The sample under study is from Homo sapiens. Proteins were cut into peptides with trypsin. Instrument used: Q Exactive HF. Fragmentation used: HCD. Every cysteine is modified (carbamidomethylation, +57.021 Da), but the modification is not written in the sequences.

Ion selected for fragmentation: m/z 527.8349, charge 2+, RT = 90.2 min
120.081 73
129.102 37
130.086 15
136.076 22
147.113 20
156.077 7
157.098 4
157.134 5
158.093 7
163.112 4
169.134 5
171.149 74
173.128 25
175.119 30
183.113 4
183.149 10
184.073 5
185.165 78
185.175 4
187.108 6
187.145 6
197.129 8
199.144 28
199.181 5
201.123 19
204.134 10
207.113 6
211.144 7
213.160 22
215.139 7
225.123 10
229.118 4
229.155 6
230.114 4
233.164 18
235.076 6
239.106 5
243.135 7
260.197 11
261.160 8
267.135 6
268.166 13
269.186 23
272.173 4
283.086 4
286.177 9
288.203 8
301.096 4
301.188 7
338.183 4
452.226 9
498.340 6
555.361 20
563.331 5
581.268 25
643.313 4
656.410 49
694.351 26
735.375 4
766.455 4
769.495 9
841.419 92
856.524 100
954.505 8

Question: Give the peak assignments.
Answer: 175.119 y1 +R, 288.203 y2 +I, 498.340 y4 +PL, 555.361 y5 +G, 656.410 y6 +T, 769.495 y7 +I, 856.524 y8 +S, 199.144 b2 +VV, 286.177 b3 +S, 158.093 y1-NH3, 268.166 b3-H2O, 171.149 a2

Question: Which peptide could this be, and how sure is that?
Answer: VVSITGPLIR, very high, 99%

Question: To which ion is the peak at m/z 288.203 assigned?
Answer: m/z 288.203 is y2: the last 2 residues (IR), charge 1+.

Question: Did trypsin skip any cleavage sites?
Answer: None were missed.

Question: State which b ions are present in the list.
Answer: b2 and b3.